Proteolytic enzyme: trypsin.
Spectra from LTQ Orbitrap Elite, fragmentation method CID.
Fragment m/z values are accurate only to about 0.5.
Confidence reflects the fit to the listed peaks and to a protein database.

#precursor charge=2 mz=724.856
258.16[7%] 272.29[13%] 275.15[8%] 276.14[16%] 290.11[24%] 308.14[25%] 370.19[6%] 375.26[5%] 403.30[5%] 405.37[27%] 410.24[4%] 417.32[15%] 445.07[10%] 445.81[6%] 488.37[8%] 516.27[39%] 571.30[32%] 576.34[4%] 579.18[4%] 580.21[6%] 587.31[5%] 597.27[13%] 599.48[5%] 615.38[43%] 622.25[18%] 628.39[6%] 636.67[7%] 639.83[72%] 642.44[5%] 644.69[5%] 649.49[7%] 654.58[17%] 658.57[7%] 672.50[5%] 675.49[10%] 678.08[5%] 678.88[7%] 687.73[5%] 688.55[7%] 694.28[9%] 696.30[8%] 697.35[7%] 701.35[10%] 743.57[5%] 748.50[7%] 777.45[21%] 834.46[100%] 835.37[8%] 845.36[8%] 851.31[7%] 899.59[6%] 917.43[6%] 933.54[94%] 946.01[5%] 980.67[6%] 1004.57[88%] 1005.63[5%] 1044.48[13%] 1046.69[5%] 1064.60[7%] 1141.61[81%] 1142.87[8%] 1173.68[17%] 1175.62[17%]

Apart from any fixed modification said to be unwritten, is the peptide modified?
No, none.

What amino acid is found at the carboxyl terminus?
Arginine, written R.

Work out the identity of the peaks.
276.14 y2+ +TR | 405.37 y3+ +E | 777.45 y6+ +AWD | 834.46 y7+ +G | 933.54 y8+ +V | 1004.57 y9+ +A | 1141.61 y10+ +H | 571.30 y10++ | 639.83 y11++ +H | 308.14 b3+ +GLH | 445.07 b4+ +H | 516.27 b5+ +A | 615.38 b6+ +V | 672.50 b7+ +G | 743.57 b8+ +A | 1044.48 b10+ +WD | 1173.68 b11+ +E | 258.16 y2-H2O+ | 290.11 b3-H2O+ | 597.27 b6-H2O+ | 654.58 b7-H2O+ | 417.32 a4+ | 488.37 a5+ | 835.37 y7+ isotope | 1005.63 y9+ isotope

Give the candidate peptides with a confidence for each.
GLHHAVGAWDETR [0.99]

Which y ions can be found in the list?
y2, y3, y6, y7, y8, y9, y10 and y11.

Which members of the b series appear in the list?
b3, b4, b5, b6, b7, b8, b10 and b11.

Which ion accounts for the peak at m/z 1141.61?
m/z 1141.61 is labelled y10+, which refers to the last 10 residues (HAVGAWDETR), charge 1+.